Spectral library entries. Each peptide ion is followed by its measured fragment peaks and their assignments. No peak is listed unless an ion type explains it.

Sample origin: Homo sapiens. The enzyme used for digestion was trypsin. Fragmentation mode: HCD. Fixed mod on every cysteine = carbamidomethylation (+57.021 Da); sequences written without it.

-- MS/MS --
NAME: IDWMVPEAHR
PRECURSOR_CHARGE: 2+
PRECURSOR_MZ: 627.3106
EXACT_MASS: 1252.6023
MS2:
(159.0920) 33 <imm. W>,
(175.1194) 7 <y1>,
(201.1235) 3 <a2>,
(229.1184) 5 <b2>,
(231.1166) 2 <int(MV)>,
(274.1190) 2 <int(DW-28)>,
(290.1325) 7 <int(WM-28)>,
(302.1140) 9 <int(DW)>,
(305.1595) 2 <y5(2+)>,
(318.1277) 12 <int(WM)>,
(383.2153) 9 <y3>,
(397.1870) 2 <b3-18>,
(415.1979) 26 <b3>,
(417.1971) 3 <int(WMV)>,
(433.1544) 9 <int(DWM)>,
(504.7415) 4 <y8-17(2+)>,
(512.2590) 2 <y4>,
(513.2526) 2 <y8(2+)>,
(518.2426) 3 <a4>,
(532.2219) 3 <int(DWMV)>,
(546.2389) 5 <b4>,
(591.3038) 2 <y5-18>,
(592.2868) 4 <y5-17>,
(609.3114) 100 <y5>,
(708.3795) 27 <y6>,
(839.4198) 20 <y7>,
(1025.5021) 7 <y8>,
(1140.5271) 5 <y9>
P(correct): 99%

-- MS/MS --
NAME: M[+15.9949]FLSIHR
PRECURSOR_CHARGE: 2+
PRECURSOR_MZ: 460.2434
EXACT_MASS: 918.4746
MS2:
(110.0713) 56 <imm. H>,
(120.0810) 79 <imm. F>,
(173.1287) 16 <int(LS-28)>,
(175.1184) 72 <y1>,
(183.1128) 17 <int(LS-18)>,
(201.1237) 38 <int(LS)>,
(233.1642) 16 <int(FL-28)>,
(261.1590) 10 <int(FL)>,
(267.1159) 59 <a2>,
(295.1121) 13 <b2>,
(295.1508) 13 <y2-17>,
(312.1787) 9 <y2>,
(408.1944) 12 <b3>,
(425.2633) 15 <y3>,
(512.2987) 100 <y4>,
(625.3813) 87 <y5>
P(correct): 99%

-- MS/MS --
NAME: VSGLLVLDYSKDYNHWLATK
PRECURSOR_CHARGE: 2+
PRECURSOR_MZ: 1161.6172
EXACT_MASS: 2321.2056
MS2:
(147.1123) 12 <y1>,
(159.0909) 12 <imm. W>,
(185.1643) 14 <int(LV-28)>,
(213.1589) 21 <int(LV)>,
(226.1178) 45 <b3-18>,
(244.1281) 32 <b3>,
(248.1596) 19 <y2>,
(258.1439) 50 <int(SGL)>,
(284.1959) 16 <int(GLL)>,
(319.1963) 25 <y3>,
(329.2172) 69 <a4>,
(339.2008) 11 <b4-18>,
(357.2118) 85 <b4>,
(371.2274) 83 <int(SGLL)>,
(383.2632) 14 <int(GLLV)>,
(432.2798) 33 <y4>,
(442.3001) 40 <a5>,
(452.2849) 25 <b5-18>,
(470.2952) 100 <b5>,
(541.3685) 15 <a6>,
(569.3632) 25 <b6>,
(618.3582) 23 <y5>,
(755.4187) 18 <y6>,
(1032.5226) 19 <y8>,
(1147.5487) 16 <y9>,
(1362.6729) 19 <y11>,
(1525.7347) 27 <y12>,
(1640.7645) 48 <y13>,
(1753.8451) 45 <y14>,
(1852.9111) 19 <y15>
P(correct): 99%

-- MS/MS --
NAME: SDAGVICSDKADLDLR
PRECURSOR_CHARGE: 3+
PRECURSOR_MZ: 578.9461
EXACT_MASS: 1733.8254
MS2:
(133.0432) 10 <imm. C(cam)>,
(175.0711) 42 <a2>,
(175.1186) 21 <y1>,
(203.0663) 47 <b2>,
(228.1344) 11 <int(AGV)>,
(244.0933) 11 <int(DAG)>,
(288.2026) 100 <y2>,
(363.0987) 11 <int(CSD)>,
(516.3135) 17 <y4>,
(596.7869) 9 <y10(2+)>,
(702.3763) 25 <y6>,
(830.4739) 22 <y7>,
(905.3617) 8 <b9>,
(945.4950) 13 <y8>,
(1032.5287) 31 <y9>,
(1192.5570) 31 <y10>
P(correct): 99%